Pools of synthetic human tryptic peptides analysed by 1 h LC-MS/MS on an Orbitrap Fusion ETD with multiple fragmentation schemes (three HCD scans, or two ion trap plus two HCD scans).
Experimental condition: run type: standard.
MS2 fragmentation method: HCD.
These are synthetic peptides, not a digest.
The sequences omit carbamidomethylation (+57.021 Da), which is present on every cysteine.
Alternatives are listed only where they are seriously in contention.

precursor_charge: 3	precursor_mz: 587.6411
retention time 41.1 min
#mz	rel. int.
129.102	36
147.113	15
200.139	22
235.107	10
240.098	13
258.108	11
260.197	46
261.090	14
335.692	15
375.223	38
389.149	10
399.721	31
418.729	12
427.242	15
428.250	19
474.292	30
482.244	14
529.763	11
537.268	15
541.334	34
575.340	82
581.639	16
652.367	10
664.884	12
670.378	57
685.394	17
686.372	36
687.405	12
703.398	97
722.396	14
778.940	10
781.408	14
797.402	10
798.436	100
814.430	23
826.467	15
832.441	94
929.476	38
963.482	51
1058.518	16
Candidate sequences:
1) AKIDLEQMEQTVDLK: firm
Mods: none
Molecular formula: C75H129N19O27S
Backbone bonds with an ion: 12 of 14
Order not fixed by the main ion series: A1-K2, I3-D4
Labelled peaks:
  129.102 y1-18
  147.113 y1
  200.139 b2
  240.098 internal EQ-18
  258.108 internal EQ
  260.197 y2
  261.090 internal ME
  335.692 b6^2+
  375.223 y3
  389.149 internal EQM
  399.721 b7^2+
  428.250 b4
  474.292 y4
  482.244 y8^2+
  529.763 b9^2+
  537.268 y9-18^2+
  541.334 b5
  575.340 y5
  581.639 parent-18^3+
  652.367 b6-18
  670.378 b6
  685.394 y6-18
  686.372 y6-17
  703.398 y6
  781.408 b7-17
  798.436 b7
  814.430 y7-18
  832.441 y7
  929.476 b8
  963.482 y8
  1058.518 b9